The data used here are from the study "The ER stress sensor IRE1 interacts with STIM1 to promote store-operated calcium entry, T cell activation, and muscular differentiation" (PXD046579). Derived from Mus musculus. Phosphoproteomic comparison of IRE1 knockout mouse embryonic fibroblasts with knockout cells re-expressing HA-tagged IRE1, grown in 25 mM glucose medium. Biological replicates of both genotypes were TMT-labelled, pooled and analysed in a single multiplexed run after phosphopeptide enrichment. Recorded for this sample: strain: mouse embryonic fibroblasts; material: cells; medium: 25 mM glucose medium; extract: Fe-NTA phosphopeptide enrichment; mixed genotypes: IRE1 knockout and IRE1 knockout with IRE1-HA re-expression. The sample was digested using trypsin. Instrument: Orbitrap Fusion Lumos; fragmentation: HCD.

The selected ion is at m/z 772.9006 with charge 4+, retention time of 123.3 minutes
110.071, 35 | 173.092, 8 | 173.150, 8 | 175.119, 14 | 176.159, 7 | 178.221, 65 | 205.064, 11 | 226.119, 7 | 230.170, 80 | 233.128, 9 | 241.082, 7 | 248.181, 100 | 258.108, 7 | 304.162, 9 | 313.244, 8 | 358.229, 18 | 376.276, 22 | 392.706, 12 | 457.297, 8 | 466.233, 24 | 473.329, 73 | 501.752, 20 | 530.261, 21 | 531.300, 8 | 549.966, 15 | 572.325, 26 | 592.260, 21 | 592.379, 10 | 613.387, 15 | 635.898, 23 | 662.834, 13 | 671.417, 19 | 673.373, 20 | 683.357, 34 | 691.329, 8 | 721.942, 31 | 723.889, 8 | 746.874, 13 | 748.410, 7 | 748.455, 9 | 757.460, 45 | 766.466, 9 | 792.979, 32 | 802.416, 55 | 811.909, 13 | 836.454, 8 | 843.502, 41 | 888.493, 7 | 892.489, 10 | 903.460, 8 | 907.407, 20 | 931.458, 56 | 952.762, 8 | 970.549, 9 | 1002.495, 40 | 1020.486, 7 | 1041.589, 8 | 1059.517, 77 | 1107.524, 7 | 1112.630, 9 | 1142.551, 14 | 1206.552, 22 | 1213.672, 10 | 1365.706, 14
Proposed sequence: [TMT6plex]-QVDTEEAGM[Oxidation]VTAATASNVK[TMT6plex]AS[Phospho]PK[TMT6plex] (near certain)
Mods: a TMT 6/10/11-plex tag on the N-terminus, oxidation on M9, a TMT 6/10/11-plex tag on K19, phosphorylation on S21 and a TMT 6/10/11-plex tag on K23
Monoisotopic mass: 3087.5768 Da
Precursor error: -1.1 ppm
Explained intensity: 56%
Protein: PC4 and SFRS1-interacting protein (Psip1, Q99JF8)
Organism: Mus musculus
Observed mass: 3087.573 Da
Order not shown by the fragments: T11-S21
Peaks accounted for:
173.092 → int. TA
205.064 → int. GM[Oxidation]
230.170 → intact tag
258.108 → int. EAG
358.229 → b1
376.276 → y1
457.297 → b2
473.329 → y2
572.325 → b3
592.379 → y7-H3PO4++
613.387 → y4-H3PO4
635.898 → y8-H3PO4++
671.417 → y9-H3PO4++
673.373 → b4
721.942 → y10-H3PO4++
748.410 → precursor-H3PO4++++
757.460 → y11-H3PO4++
792.979 → y12-H3PO4++
802.416 → b5
843.502 → y13-H3PO4++
892.489 → y13++
903.460 → a6
931.458 → b6
1002.495 → b7
1059.517 → b8
1142.551 → b9-CH4SO
1206.552 → b9